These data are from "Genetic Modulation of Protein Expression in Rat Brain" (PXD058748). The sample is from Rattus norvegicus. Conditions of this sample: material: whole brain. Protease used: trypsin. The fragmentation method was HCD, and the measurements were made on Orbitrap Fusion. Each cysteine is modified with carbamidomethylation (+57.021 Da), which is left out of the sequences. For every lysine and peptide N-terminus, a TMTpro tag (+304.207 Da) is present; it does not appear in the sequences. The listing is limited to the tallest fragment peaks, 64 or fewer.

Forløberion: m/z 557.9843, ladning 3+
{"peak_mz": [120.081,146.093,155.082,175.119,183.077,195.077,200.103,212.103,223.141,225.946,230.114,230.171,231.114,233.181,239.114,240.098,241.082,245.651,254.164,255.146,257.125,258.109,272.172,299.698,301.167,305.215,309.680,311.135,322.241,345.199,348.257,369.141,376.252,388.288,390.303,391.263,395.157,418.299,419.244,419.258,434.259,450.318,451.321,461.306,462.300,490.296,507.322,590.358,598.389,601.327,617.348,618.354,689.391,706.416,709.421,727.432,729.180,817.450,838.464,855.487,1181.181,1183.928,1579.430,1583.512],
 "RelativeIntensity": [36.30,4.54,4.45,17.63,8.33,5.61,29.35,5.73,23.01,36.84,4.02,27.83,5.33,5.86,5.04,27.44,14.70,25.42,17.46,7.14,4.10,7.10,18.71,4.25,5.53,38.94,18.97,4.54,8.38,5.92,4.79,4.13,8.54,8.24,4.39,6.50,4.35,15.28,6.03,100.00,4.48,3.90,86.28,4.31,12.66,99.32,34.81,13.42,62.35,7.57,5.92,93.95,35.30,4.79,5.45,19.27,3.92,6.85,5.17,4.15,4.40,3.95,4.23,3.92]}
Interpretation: NAQAQQEFK (99%)
Formula: C61[13C]14H120N16[15N]4O22; Share of listed intensity explained: 64%; Cleavages seen: 8 of 8; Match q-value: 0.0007; From protein: DnaJ homolog subfamily C member 7 (Dnajc7, A0A0G2K435); Observed mass: 1670.931 Da; Order not fixed by the main ion series: none
Peaks accounted for:
immonium F	120.081
internal AQ	200.103
internal QE-CO	230.114
internal QE-H2O	240.098
internal QQ	257.125
internal QE	258.109
y2++	299.698
whole tag	305.215
a1	391.263
y4-H2O++	419.244
b1	419.258
y1	451.321
a2	462.300
b2	490.296
a3	590.358
y2	598.389
b3-NH3	601.327
b3	618.354
b4	689.391
y3-H2O	709.421
y3	727.432
b5	817.450
y4-NH3	838.464
y4	855.487